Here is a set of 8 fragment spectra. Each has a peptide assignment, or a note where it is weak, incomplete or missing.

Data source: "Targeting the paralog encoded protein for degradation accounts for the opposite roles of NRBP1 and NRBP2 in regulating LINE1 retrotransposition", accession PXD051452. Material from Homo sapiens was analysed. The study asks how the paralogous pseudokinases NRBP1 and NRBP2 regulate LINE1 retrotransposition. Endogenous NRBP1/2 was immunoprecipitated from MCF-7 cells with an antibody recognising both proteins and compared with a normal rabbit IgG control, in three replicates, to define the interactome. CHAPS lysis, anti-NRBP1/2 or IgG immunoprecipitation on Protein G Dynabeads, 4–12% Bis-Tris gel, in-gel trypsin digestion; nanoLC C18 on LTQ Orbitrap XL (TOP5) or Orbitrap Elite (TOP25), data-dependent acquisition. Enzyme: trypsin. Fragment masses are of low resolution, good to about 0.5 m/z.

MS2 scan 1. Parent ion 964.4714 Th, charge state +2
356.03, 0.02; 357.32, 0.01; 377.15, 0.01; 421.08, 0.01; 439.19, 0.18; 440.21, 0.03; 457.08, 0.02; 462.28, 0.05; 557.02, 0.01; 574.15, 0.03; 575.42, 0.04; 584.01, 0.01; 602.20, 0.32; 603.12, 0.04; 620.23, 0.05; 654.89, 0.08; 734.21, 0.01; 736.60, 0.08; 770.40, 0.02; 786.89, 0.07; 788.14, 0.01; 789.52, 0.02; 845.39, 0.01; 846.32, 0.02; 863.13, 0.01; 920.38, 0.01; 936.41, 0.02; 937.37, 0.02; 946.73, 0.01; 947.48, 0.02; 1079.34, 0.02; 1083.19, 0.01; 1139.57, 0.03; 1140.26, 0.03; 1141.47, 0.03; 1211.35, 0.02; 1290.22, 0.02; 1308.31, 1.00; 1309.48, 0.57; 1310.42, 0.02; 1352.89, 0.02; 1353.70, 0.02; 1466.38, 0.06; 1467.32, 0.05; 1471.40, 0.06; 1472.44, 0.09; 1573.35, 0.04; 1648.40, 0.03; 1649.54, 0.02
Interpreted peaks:
| m/z | ion |
|---|---|
| 462.28 | y4 |
| 575.42 | y5 +I |
| 936.41 | y8 +M(+15.99)DV |
| 1140.26 | y10 +GF |
| 1308.31 | y12 +PA |
| 654.89 | y12++ |
| 1471.40 | y13 +Y |
| 736.60 | y13++ |
| 786.89 | y14++ +T |
| 356.03 | b3 +(+26.02)-TDI |
| 457.08 | b4 +T |
| 620.23 | b5 +Y |
| 1139.57 | b10 |
| 1466.38 | b13 +DVI |
| 439.19 | b4-H2O |
| 602.20 | b5-H2O |
| 440.21 | b4-H2O isotope |
| 603.12 | b5-H2O isotope |
| 1309.48 | y12 isotope |
| 1467.32 | b13 isotope |
Best match: (+26.02)-TDITYPAGFM(+15.99)DVISIDK
Assignment confidence: moderate
Other candidates: none close

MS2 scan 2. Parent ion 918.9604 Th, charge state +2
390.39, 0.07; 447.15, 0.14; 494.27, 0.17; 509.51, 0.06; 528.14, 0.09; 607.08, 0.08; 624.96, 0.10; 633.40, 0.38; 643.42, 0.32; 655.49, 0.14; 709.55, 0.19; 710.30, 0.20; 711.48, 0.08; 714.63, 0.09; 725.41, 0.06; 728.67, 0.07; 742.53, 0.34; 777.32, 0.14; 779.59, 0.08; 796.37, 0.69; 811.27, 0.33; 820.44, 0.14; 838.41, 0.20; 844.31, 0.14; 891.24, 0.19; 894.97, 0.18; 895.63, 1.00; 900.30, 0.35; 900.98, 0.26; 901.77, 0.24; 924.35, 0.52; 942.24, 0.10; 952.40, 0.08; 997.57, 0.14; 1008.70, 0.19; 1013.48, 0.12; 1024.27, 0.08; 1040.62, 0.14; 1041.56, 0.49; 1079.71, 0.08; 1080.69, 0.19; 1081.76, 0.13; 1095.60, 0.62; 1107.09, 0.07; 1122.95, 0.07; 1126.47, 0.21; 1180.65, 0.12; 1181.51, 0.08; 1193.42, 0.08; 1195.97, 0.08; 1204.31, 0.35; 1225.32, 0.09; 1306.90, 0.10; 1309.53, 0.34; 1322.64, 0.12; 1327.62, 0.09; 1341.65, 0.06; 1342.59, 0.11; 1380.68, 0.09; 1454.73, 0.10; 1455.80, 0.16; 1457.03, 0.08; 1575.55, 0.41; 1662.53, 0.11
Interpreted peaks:
| m/z | ion |
|---|---|
| 390.39 | y3 +QSR |
| 633.40 | y5 +DQ |
| 796.37 | y6 +Y |
| 895.63 | y7 +V |
| 1008.70 | y8 +I |
| 1095.60 | y9 +S |
| 1309.53 | y11 +DV |
| 655.49 | y11++ |
| 1380.68 | y12 +A |
| 528.14 | b5 |
| 643.42 | b6 +D |
| 742.53 | b7 +V |
| 1041.56 | b10 +SIV |
| 725.41 | b7-NH3 |
Best match: (+26.02)-YGPIADVSIVYDQQSR
Assignment confidence: high
Other candidates: none close
Precursor error: +0.5 ppm
Source protein: Transformer-2 protein homolog beta (TRA2B, P62995)
Taxon: Homo sapiens

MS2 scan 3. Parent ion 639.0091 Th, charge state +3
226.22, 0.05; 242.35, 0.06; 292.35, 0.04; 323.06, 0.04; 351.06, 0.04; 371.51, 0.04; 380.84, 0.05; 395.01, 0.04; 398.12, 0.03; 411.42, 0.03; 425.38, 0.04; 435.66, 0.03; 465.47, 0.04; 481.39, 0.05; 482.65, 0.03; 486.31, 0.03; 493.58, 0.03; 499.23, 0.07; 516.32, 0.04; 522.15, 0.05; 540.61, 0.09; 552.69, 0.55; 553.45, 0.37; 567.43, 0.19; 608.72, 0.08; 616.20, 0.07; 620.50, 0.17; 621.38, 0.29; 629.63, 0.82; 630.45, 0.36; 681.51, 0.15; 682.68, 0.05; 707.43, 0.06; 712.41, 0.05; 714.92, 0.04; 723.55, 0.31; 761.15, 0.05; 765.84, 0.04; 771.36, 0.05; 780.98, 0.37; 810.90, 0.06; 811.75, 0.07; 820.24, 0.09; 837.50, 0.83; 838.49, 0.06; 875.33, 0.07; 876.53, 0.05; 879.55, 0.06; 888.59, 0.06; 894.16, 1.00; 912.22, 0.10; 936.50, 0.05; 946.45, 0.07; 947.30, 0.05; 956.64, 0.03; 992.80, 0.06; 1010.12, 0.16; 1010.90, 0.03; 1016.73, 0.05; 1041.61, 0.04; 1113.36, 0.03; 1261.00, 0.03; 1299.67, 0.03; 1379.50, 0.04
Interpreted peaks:
| m/z | ion |
|---|---|
| 380.84 | y6++ |
| 875.33 | y7 +D |
| 946.45 | y8 +A |
| 723.55 | y13++ |
| 780.98 | y14++ +D |
| 837.50 | y15++ +L |
| 894.16 | y16++ +I |
| 242.35 | b2 +KI |
| 771.36 | b14++ |
| 552.69 | b15+++ +L |
| 621.38 | y11-H2O++ |
| 947.30 | y8 isotope |
Best match: KILDSVGIE(+14.02)ADDDRLNK
Assignment confidence: high
Other candidates: none close
Precursor error: -0.2 ppm
Source protein: Large ribosomal subunit protein P2 (RPLP2, P05387)
Taxon: Homo sapiens

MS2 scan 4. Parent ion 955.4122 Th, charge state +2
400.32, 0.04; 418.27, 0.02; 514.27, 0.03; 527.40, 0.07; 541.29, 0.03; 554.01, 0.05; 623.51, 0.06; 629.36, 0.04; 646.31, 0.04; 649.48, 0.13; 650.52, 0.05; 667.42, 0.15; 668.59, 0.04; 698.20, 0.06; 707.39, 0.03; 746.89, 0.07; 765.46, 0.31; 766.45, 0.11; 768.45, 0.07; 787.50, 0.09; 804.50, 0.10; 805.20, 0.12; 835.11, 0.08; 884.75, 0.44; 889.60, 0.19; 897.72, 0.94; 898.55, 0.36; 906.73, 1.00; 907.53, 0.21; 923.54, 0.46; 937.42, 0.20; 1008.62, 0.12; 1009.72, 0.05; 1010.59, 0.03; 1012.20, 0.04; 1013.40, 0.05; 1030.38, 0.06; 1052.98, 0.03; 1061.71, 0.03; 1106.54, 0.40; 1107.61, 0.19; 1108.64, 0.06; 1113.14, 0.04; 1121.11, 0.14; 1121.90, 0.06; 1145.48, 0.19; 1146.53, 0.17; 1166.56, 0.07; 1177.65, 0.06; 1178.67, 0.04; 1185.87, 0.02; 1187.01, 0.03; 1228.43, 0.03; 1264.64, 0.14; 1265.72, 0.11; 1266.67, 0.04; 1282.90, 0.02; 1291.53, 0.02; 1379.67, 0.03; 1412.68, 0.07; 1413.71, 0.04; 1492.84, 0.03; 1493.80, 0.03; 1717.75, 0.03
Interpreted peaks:
| m/z | ion |
|---|---|
| 400.32 | y3 +PKR |
| 765.46 | y6 +PTS(+79.97) |
| 1106.54 | y9 +PED |
| 554.01 | y9++ |
| 1177.65 | y10 +A |
| 1264.64 | y11 +S |
| 1379.67 | y12 +D |
| 1492.84 | y13 +L |
| 746.89 | y13++ |
| 418.27 | b4 |
| 646.31 | b6 +LD |
| 1030.38 | b10 |
| 1145.48 | b11 +D |
| 667.42 | y6-H3PO4 |
| 1008.62 | y9-H3PO4 |
| 1166.56 | y11-H3PO4 |
| 889.60 | y16-H2O++ |
| 514.27 | b5-NH3 |
| 629.36 | b6-NH3 |
| 787.50 | b8-NH3 |
| 1013.40 | b10-NH3 |
| 1412.68 | b14-H3PO4 |
| 1717.75 | b16-H2O |
| 804.50 | b8 or y14++ |
| 906.73 | prec-H3PO4++ |
| 668.59 | y6-H3PO4 isotope |
| 766.45 | y6 isotope |
| 1009.72 | y9-H3PO4 isotope |
| 1107.61 | y9 isotope |
| 1146.53 | b11 isotope |
| 1178.67 | y10 isotope |
| 1265.72 | y11 isotope |
| 1413.71 | b14-H3PO4 isotope |
| 1493.80 | y13 isotope |
Best match: NSTDLDSAPEDPTS(+79.97)PKR
Assignment confidence: high
Other candidates: NSTDLDSAPEDPT(+79.97)SPKR (very low)
The fragments leave the site open.
Precursor error: -0.2 ppm
Source protein: Protein capicua homolog (CIC, Q96RK0)
Taxon: Homo sapiens

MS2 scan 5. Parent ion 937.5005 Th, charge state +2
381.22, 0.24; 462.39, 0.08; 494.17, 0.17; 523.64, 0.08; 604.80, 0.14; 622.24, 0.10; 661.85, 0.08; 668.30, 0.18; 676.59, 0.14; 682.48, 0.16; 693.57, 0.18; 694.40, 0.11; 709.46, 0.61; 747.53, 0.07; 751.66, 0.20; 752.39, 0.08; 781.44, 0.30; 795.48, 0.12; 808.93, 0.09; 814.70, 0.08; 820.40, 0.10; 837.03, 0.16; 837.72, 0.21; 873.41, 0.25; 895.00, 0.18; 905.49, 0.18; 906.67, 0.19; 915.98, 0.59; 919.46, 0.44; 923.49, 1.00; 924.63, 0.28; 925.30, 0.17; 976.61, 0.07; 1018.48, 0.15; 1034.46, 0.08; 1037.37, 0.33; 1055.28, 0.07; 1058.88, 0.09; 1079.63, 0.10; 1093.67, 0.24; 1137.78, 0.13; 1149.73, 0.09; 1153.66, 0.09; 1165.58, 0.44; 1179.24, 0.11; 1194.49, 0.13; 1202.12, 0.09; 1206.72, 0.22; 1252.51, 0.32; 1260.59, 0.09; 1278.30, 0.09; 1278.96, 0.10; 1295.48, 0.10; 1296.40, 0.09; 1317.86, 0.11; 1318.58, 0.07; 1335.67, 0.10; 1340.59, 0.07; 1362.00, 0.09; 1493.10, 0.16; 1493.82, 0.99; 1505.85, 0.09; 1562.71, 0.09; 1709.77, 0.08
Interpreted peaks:
| m/z | ion |
|---|---|
| 381.22 | y3 +SM(+15.99)K |
| 494.17 | y4 +L |
| 622.24 | y5 +Q |
| 709.46 | y6 +S |
| 1079.63 | y9 +ELQ |
| 682.48 | b6 |
| 795.48 | b7 +I |
| 1037.37 | b9 +EL |
| 1165.58 | b10 +Q |
| 1252.51 | b11 +S |
| 1493.82 | b13 +QL |
| 820.40 | y7-NH3 |
| 1562.71 | b14-H2O |
| 1709.77 | b15-H2O |
Best match: (+42.01)-VLQGLEIELQSQLSM(+15.99)K
Assignment confidence: high
Other candidates: none close
Precursor error: -0.1 ppm
Source protein: Keratin, type I cytoskeletal 16 (KRT16, P08779)
Taxon: Homo sapiens

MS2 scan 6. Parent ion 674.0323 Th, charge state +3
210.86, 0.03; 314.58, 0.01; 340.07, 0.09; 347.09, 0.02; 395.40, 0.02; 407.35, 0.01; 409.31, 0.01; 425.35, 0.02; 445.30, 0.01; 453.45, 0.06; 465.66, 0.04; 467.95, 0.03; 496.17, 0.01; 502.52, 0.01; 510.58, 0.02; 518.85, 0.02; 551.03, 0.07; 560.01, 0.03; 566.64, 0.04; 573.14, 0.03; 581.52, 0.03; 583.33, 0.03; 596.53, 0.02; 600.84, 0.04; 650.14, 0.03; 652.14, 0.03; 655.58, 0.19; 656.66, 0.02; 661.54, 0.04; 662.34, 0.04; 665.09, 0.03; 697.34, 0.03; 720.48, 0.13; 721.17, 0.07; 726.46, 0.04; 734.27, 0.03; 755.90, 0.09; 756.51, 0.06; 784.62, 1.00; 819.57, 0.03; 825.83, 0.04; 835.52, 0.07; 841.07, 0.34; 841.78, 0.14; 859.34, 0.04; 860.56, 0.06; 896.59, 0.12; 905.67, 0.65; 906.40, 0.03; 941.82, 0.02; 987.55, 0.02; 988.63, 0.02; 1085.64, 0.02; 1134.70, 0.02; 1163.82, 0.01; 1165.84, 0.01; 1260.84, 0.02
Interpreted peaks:
| m/z | ion |
|---|---|
| 465.66 | y7++ |
| 720.48 | y12++ |
| 755.90 | y13++ +A |
| 784.62 | y14++ +G |
| 841.07 | y15++ +I |
| 905.67 | y16++ +E |
| 210.86 | b2 +(+26.02)-LA |
| 340.07 | b3 +E |
| 896.59 | y16-H2O++ |
Best match: (+26.02)-LAEIGAPIQGNREELVER
Assignment confidence: low
Other candidates: none close

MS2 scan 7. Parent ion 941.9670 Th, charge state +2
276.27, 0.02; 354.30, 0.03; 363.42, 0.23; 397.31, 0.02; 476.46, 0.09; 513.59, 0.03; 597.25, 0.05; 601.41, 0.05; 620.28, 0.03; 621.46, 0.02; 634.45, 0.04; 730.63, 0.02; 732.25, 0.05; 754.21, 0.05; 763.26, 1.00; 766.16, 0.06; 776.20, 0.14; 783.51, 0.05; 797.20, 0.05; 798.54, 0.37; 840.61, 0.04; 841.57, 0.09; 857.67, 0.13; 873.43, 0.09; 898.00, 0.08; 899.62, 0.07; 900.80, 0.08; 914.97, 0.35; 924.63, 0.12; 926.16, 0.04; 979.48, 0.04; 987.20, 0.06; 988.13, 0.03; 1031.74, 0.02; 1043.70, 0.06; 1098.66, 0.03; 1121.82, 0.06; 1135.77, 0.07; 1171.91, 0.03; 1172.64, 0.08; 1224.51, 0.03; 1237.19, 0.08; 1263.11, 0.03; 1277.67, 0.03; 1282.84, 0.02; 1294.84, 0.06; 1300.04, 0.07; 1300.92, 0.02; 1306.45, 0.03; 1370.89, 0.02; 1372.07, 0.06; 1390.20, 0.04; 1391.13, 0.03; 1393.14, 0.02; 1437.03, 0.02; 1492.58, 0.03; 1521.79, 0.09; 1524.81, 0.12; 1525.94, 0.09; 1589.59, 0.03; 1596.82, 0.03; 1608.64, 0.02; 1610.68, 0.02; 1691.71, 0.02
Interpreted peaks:
| m/z | ion |
|---|---|
| 276.27 | y2 +TR |
| 363.42 | y3 +S |
| 476.46 | y4 +L |
| 1043.70 | y8 |
| 1171.91 | y9 +Q |
| 1370.89 | y11 +AQ |
| 1524.81 | y13 +PG |
| 763.26 | y13++ |
| 798.54 | y14++ +A |
| 840.61 | b8 |
| 1294.84 | b11 +FC(+57.02)F |
| 1282.84 | y10-NH3 |
| 1277.67 | b11-NH3 |
| 1525.94 | y13 isotope |
Best match: (+26.02)-FNAPGAQQFC(+57.02)FLLSTR
Assignment confidence: high
Other candidates: none close
Precursor error: -0.1 ppm

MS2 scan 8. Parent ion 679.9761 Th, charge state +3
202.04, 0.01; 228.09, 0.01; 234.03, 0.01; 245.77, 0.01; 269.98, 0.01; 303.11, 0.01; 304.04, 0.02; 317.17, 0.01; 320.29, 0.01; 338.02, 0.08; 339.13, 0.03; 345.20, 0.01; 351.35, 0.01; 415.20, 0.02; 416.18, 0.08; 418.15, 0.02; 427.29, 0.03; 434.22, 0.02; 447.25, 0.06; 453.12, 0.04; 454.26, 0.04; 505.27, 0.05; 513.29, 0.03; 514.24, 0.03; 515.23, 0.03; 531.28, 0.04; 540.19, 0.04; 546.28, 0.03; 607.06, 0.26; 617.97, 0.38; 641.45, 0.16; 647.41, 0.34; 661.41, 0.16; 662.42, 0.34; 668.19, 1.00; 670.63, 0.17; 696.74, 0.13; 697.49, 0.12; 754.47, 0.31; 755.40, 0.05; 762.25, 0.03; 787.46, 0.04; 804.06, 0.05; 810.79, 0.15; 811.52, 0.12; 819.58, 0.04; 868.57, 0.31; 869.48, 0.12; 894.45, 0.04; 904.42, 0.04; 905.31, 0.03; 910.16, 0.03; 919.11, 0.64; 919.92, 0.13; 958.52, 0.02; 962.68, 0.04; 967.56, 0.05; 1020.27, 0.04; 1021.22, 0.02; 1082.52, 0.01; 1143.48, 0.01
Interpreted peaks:
| m/z | ion |
|---|---|
| 447.25 | y7++ |
| 617.97 | y10++ +PED |
| 696.74 | y12++ +SA |
| 754.47 | y13++ +D |
| 810.79 | y14++ +L |
| 919.11 | y16++ +TD |
| 962.68 | y17++ +S |
| 531.28 | b5 |
| 607.06 | y16-H2O+++ |
| 513.29 | b5-H2O |
| 787.46 | b8-NH3 |
| 868.57 | y15++ or b16++ |
| 647.41 | prec-H3PO4+++ |
Best match: NSTDLDSAPEDPTS(+79.97)PKRK
Assignment confidence: high
Other candidates: NSTDLDSAPEDPT(+79.97)SPKRK (very low)
The fragments leave the site open.
Precursor error: +0.6 ppm
Source protein: Protein capicua homolog (CIC, Q96RK0)
Taxon: Homo sapiens